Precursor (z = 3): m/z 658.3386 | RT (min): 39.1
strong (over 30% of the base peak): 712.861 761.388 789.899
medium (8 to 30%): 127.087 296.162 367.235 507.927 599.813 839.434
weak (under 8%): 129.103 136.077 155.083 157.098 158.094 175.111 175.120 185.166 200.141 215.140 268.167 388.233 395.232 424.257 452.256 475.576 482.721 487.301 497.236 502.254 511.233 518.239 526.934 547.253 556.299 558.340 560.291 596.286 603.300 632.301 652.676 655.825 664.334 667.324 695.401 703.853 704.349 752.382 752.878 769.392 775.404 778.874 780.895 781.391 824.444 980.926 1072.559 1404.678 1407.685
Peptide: (pyro)-QALVGPPESMREHAVAAAR, probability 99%
Explained intensity: 80% | Bond coverage: 13 of 18 | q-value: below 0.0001 | Protein's organism: Trichoplusia ni | Precursor neutral mass: 1971.994 Da
Explained peaks:
  129.103 internal-VG-CO
  155.083 a2
  157.098 internal-VG
  158.094 y1-NH3
  175.120 y1
  268.167 a3
  296.162 b3
  367.235 a4
  388.233 y4
  395.232 b4
  424.257 a5
  452.256 b5
  487.301 y5
  556.299 y10++
  558.340 y6
  599.813 y11++
  655.825 y12-NH3++
  664.334 y12++
  695.401 y7
  703.853 y13-H2O++
  704.349 y13-NH3++
  712.861 y13++
  752.382 y14-H2O++
  752.878 y14-NH3++
  761.388 y14++
  775.404 b8
  780.895 y15-H2O++
  781.391 y15-NH3++
  789.899 y15++
  824.444 y8
  839.434 y16++
  1407.685 y13-NH3

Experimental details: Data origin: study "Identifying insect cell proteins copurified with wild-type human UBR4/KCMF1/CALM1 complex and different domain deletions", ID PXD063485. Taxon: Trichoplusia ni. Sample details: strain: High Five cells; material: purified recombinant human UBR4/KCMF1/CALM1 complex with copurified insect proteins; extract: HisTrap affinity and size-exclusion purification. Peptides were generated by digestion with trypsin. Note that the data were acquired on Orbitrap Exploris 480 with HCD fragmentation.